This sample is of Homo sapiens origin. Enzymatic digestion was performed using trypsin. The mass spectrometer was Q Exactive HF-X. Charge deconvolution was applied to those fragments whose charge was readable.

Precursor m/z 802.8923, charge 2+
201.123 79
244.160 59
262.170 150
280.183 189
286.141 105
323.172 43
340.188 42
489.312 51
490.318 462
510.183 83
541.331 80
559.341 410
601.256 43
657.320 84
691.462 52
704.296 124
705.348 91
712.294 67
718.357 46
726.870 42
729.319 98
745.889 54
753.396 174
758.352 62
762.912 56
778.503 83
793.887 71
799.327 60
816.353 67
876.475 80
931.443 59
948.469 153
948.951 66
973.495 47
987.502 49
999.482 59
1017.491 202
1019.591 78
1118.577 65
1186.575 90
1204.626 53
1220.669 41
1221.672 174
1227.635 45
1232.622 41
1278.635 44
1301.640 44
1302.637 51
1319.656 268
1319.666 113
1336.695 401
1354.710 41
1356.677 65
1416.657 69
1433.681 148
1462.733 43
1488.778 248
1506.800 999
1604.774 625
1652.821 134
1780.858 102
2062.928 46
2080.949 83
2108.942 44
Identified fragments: 280.183 is y2 +EK(+4); 490.318 is y4 +PL; 657.320 is y5 +S(ph); 876.475 is y7 +SK(+4); 1118.577 is y9 +NQ; 1232.622 is y10 +N; 1319.656 is y11 +S; 286.141 is b3 +AVD; 601.256 is b6 +SNN; 729.319 is b7 +Q; 816.353 is b8 +S; 948.469 is b9 +K(+4); 262.170 is y2-H2O; 559.341 is y5-H3PO4; 691.462 is y6-H3PO4; 778.503 is y7-H3PO4; 987.502 is y8-NH3; 1221.672 is y11-H3PO4; 1301.640 is y11-H2O; 1302.637 is y11-NH3; 1336.695 is y12-H3PO4; 1416.657 is y12-H2O; 712.294 is b7-NH3; 799.327 is b8-NH3; 931.443 is b9-NH3; 1017.491 is b10-H3PO4; 1227.635 is b12-H3PO4; 1356.677 is b13-H3PO4; 793.887 is parent-H2O²⁺; 340.188 is int. PLE
Top hit: AVDSNNQSK(+4)S(ph)PLEK(+4) (confidence 0.99)
Modified residues: a SILAC label on K9, phosphorylation on S10 and a SILAC label on K14; Calculated monoisotopic mass: 1603.7694 Da; Matched intensity: 47%; Backbone bonds with an ion: 9 of 13; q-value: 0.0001; From protein: Isoform 3 of Ligand-dependent corepressor (LCOR, Q96JN0-3); Protein's organism: Homo sapiens; Precursor neutral mass: 1603.770 Da